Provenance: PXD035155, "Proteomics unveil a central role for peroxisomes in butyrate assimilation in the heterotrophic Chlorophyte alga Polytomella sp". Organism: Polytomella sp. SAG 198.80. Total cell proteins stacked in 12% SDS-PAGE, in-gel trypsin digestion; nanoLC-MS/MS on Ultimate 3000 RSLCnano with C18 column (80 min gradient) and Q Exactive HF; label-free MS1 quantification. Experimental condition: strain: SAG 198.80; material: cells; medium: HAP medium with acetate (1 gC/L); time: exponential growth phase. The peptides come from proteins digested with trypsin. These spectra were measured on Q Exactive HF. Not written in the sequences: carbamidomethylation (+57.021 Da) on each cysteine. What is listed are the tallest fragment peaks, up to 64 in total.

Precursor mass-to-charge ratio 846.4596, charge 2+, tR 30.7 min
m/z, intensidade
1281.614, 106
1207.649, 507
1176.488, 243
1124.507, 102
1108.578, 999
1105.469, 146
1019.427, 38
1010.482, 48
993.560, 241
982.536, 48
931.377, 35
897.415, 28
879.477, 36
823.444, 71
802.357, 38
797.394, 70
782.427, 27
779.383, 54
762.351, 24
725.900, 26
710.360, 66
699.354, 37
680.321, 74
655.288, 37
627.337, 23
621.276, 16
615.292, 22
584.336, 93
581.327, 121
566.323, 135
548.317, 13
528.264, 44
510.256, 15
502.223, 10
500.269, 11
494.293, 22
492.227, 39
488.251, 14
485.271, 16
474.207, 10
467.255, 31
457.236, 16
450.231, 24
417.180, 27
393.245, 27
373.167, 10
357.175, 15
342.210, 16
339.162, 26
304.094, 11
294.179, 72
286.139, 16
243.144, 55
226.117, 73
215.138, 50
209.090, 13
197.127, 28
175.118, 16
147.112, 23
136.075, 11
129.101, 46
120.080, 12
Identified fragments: 147.112 [y1 +K]; 294.179 [y2 +F]; 393.245 [y3 +V]; 494.293 [y4 +T]; 581.327 [y5 +S]; 710.360 [y6 +E]; 823.444 [y7 +I]; 993.560 [y9 +GI]; 1108.578 [y10 +N(+0.98)]; 1207.649 [y11 +V]; 357.175 [b3 +EIN]; 485.271 [b4 +K]; 584.336 [b5 +V]; 699.354 [b6 +N(+0.98)]; 982.536 [b9 +GII]; 129.101 [y1-H2O]; 339.162 [b3-H2O]; 467.255 [b4-H2O]; 566.323 [b5-H2O]; 215.138 [a2]; 243.144 [int(NK)]; 286.139 [int(N(+0.98)GI)]; 342.210 [int(NKV)]; 457.236 [int(NKVN(+0.98))]; 120.080 [immonium F]
Candidate: EINKVN(+0.98)GIIESTVFK
Confidence: 99%
Modifications: deamidation on N6; Error: -5.6 ppm; Bond coverage: 11 of 14; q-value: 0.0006